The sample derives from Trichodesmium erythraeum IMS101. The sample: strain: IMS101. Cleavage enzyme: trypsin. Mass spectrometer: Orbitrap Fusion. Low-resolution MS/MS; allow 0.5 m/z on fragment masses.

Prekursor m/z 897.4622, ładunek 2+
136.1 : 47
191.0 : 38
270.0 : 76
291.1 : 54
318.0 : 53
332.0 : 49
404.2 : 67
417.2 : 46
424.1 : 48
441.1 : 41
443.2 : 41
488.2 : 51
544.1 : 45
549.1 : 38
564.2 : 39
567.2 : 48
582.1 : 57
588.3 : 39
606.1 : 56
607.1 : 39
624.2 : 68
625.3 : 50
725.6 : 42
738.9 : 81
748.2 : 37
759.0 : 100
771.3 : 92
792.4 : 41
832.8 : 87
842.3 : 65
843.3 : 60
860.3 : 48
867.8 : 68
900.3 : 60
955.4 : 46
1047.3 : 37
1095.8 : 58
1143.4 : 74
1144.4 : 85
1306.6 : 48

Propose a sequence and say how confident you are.
VGLM[Oxidation]AYSTLAFGYLSGK
How sure: almost certain

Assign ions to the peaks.
imm. Y: 136.1
b3: 270.0
y3: 291.1
y4: 404.2
b4: 417.2
b5: 488.2
y5: 567.2
y6: 624.2
y7: 771.3
y8: 842.3
y9: 955.4
y11: 1143.4
y12: 1306.6

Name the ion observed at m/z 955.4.
The m/z 955.4 peak is y9, meaning the last 9 residues (LAFGYLSGK), charge 1+.